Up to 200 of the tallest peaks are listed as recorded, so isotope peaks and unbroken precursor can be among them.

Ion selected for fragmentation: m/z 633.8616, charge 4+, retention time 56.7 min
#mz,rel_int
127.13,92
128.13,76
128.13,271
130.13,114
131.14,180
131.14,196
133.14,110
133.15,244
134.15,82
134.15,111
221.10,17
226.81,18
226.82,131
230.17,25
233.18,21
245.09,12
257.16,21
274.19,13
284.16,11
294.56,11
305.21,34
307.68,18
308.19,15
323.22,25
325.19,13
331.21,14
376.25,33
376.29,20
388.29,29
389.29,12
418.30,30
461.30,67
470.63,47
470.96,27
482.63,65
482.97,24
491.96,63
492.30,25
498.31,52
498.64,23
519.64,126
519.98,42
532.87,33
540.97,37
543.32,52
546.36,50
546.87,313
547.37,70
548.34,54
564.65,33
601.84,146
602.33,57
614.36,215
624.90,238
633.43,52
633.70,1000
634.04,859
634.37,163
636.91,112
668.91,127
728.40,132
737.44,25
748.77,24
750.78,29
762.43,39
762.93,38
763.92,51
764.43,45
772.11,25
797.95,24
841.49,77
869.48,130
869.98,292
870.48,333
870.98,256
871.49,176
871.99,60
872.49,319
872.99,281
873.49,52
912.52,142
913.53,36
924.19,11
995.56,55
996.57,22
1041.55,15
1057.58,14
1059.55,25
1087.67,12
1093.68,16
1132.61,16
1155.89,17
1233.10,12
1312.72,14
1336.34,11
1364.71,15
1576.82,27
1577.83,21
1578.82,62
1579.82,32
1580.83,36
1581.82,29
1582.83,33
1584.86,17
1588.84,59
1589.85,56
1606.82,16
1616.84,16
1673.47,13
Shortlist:
#1 [TMTpro]-LIEK[TMTpro]PM[Oxidation]HM[Oxidation]ALNPSVGVR, probability 0.99
Molecular formula: C99[13C]14H192N26[15N]4O30S2; Monoisotopic mass: 2531.4213 Da; Mass error: -1.6 ppm; Explained intensity: 32%; Bonds covered: 10 of 16; Organism: Bdellovibrio bacteriovorus; Neutral mass: 2531.417 Da; Order not shown by the fragments: I2-K4, P5-M6, P12-V14, V16-R17
Ion assignments: tag reporter 127.13; tag reporter 128.13; tag reporter 128.13; tag reporter 130.13; tag reporter 131.14; tag reporter 131.14; tag reporter 133.14; tag reporter 133.15; tag reporter 134.15; tag reporter 134.15; y2-NH3 257.16; y2 274.19; PSV internal 284.16; intact tag 305.21; y6(2+) 307.68; y6(2+) 13C 308.19; LNP internal 325.19; y3 331.21; b1 418.30; b7(3+) 491.96; b7(3+) 13C 492.30; b8(3+) 540.97; b4(2+) 546.87; b4(2+) 13C 547.37; b9(3+) 564.65; y6 614.36; b6(2+) 668.91; y7 728.40; b7(2+) 737.44; y8 841.49; y9 912.52; y9 13C 913.53; y10-CH4SO 995.56; y10-CH4SO 13C 996.57; y10-H2O 1041.55; y10 1059.55

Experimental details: Sampled organism(s): Bdellovibrio bacteriovorus HD100. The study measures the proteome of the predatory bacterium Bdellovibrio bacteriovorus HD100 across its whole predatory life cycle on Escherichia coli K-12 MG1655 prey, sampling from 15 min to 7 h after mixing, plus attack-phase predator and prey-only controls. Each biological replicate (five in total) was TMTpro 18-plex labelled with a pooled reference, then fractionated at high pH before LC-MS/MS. Sample conditions: strain: HD100 and K-12 MG1655; material: cell pellet; genotype: wild type; medium: Ca/HEPES buffer. The peptides result from digestion with trypsin. MS/MS acquired on Orbitrap Fusion Lumos.